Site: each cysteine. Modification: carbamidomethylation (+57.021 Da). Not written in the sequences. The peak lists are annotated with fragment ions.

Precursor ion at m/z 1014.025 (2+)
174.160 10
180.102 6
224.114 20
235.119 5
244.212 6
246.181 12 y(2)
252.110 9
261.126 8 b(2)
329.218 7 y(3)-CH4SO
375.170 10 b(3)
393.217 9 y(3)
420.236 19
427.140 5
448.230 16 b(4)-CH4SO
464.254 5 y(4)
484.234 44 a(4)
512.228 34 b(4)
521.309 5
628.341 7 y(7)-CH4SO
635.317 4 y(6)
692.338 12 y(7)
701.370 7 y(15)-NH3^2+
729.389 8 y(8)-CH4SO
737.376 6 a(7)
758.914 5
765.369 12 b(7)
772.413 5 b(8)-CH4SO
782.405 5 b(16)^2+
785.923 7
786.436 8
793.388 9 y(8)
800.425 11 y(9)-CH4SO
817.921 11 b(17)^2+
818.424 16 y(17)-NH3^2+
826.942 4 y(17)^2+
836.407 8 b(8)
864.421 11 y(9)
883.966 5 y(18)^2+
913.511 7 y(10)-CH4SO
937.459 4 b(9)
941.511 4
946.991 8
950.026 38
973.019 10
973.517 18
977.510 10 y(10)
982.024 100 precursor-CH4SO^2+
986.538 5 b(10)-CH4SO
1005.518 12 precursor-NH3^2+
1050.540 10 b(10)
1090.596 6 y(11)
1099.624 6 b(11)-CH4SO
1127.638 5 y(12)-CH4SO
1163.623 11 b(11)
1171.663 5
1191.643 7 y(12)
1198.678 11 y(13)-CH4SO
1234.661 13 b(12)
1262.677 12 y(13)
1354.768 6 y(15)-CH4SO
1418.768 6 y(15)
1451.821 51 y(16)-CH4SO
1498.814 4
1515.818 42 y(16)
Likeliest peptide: LM[Oxidation]NHPGVATILATGGNAM[Oxidation]VK 0.99
Chemical formula: C86H147N25O27S2 | Explained intensity: 76% | Backbone bonds with an ion: 15 of 19 | Neutral mass: 2026.035 Da

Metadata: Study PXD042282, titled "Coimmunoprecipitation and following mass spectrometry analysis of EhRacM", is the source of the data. Organism: Entamoeba histolytica HM-1:IMSS. Sample details: strain: HM-1:IMSS; material: trophozoites; genotype: empty vector (pEhEx-HA mock); treatment: DSP crosslinking; medium: BIS medium; extract: anti-HA co-immunoprecipitation eluate. The proteins were cleaved with trypsin. Recorded on Orbitrap Fusion Lumos.